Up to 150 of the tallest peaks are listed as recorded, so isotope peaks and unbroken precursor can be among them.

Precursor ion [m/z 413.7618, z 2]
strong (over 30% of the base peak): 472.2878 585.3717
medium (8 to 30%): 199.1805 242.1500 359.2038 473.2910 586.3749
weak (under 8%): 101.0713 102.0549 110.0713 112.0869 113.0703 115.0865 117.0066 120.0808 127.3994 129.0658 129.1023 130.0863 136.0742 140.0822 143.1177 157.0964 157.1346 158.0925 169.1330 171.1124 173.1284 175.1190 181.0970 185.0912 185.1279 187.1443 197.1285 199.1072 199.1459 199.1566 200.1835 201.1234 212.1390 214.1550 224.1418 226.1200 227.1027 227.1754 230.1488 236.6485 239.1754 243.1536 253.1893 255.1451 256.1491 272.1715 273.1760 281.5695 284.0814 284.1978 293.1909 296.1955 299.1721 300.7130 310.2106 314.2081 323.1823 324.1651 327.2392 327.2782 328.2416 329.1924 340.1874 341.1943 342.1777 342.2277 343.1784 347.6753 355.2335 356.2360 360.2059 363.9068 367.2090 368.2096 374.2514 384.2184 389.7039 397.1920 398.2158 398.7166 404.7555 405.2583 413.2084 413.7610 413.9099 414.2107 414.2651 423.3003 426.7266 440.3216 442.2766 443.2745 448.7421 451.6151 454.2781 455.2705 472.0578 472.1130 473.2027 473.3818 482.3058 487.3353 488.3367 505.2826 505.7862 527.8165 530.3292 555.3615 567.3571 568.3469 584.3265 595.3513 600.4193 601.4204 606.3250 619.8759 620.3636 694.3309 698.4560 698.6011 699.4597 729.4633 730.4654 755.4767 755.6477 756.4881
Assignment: AGLIISPR 0.99
Modified residues: none
Elemental formula: C37H67N11O10
Monoisotopic mass: 825.5072 Da
Bond coverage: 7 of 7
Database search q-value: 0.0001
Protein's organism: Akkermansia muciniphila
Neutral mass: 825.509 Da
Marked peaks:
101.07  a2
112.09  immonium R-NH3
129.07  b2
143.12  int(GL-CO)
157.10  int(SP-CO)
158.09  y1-NH3
171.11  int(GL)
173.13  int(IS-CO)
175.12  y1
185.09  int(SP)
199.18  int(LI-CO)
200.18  int(LI-CO) M+1
201.12  int(IS)
214.16  a3
224.14  b3-H2O
227.18  int(LI)
236.65  y4^2+
242.15  b3
243.15  b3 M+1
255.15  y2-NH3
256.15  y2-NH3 M+1
272.17  y2
273.18  y2 M+1
284.20  int(GLI)
293.19  y5^2+
296.20  int(IIS-H2O)
314.21  int(IIS)
327.24  a4
328.24  a4 M+1
341.19  y3-H2O
342.18  y3-NH3
343.18  y3-NH3 M+1
355.23  b4
356.24  b4 M+1
359.20  y3
360.21  y3 M+1
404.76  precursor-H2O^2+
405.26  precursor-H2O^2+ M+1
413.76  precursor^2+
414.27  precursor^2+ M+1
454.28  y4-H2O
472.29  y4
473.29  y4 M+1
567.36  y5-H2O
568.35  y5-NH3
585.37  y5
586.37  y5 M+1
698.46  y6
699.46  y6 M+1
755.48  y7

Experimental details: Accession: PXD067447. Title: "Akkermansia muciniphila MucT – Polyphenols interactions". Species of origin: Akkermansia muciniphila ATCC BAA-835. The sample: strain: MucT (ATCC BAA-835); material: cells; medium: basal medium; treatment: vehicle control; time: 21 h. The digestion used trypsin. The measurements used Orbitrap Exploris 480 as the mass spectrometer and HCD for fragmentation.